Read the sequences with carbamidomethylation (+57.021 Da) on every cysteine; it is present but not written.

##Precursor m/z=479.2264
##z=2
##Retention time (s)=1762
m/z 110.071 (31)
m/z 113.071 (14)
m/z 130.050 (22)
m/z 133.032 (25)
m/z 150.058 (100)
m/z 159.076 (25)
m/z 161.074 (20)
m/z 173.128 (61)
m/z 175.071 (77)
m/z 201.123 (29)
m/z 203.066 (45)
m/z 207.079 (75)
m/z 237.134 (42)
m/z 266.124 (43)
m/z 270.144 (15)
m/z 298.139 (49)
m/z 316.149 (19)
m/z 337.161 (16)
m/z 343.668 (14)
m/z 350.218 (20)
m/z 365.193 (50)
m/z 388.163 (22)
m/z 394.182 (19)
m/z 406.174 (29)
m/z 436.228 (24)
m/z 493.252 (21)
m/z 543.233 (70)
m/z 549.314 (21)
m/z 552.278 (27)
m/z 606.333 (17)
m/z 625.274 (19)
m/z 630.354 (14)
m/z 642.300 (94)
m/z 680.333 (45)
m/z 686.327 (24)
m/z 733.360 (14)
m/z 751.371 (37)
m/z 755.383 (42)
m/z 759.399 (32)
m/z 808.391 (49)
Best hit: DSIVHQAGM (0.99)
Mods: none; Theoretical neutral mass: 956.4386 Da; Mass error: -0.3 ppm; Share of listed intensity explained: 81%; Protein match: Actin-related protein 2/3 complex subunit 2 (ARPC2, O15144); Location: 107-115; Protein's organism: Homo sapiens; Measured neutral mass: 956.438 Da; Residues whose order the peaks leave open: D1-S2
Peak annotations: y1 (150.058), y2 (207.079), y4 (406.174), y5 (543.233), y6 (642.300), y7 (755.383), b2 (203.066), b3 (316.149), b5 (552.278), b6 (680.333), b7 (751.371), b8 (808.391), y4-H2O (388.163), y6-NH3 (625.274), b3-H2O (298.139), b7-H2O (733.360), a2 (175.071), SI-CO internal (173.128), SI internal (201.123), VH internal (237.134), HQ internal (266.124), HQA internal (337.161), IVH internal (350.218), VHQ internal (365.193), HQAG internal (394.182), VHQA internal (436.228), immonium H (110.071)

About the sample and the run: The biological source of the sample is Homo sapiens. Fragmentation | HCD.